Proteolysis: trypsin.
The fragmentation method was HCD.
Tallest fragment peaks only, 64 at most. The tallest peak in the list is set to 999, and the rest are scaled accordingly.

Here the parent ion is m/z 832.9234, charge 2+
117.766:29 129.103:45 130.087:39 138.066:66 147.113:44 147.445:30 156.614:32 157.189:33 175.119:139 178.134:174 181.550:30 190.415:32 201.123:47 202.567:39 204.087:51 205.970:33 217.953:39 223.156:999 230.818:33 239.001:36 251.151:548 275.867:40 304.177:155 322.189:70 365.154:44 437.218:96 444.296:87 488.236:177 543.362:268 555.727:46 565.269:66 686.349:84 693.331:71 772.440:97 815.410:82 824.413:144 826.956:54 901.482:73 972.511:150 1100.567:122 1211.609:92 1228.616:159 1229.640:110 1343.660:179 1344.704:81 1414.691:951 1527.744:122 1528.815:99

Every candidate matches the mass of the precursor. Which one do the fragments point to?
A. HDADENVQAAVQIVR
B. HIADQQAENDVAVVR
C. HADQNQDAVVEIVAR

Result: B, HIADQQAENDVAVVR. Ion matches (b and y): 1 for A, 15 for B and 1 for C.

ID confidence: 0.99
Assigned peaks: {"y1": 175.119, "a2": 223.156, "b2": 251.151, "b3-H2O": 304.177, "b3": 322.189, "b4": 437.218, "y4": 444.296, "y5": 543.362, "b5": 565.269, "b6": 693.331, "y7": 772.440, "p-NH3^2": 824.413, "y8": 901.482, "y9": 972.511, "y10": 1100.567, "y11-NH3": 1211.609, "y11": 1228.616, "y12": 1343.660, "y13": 1414.691}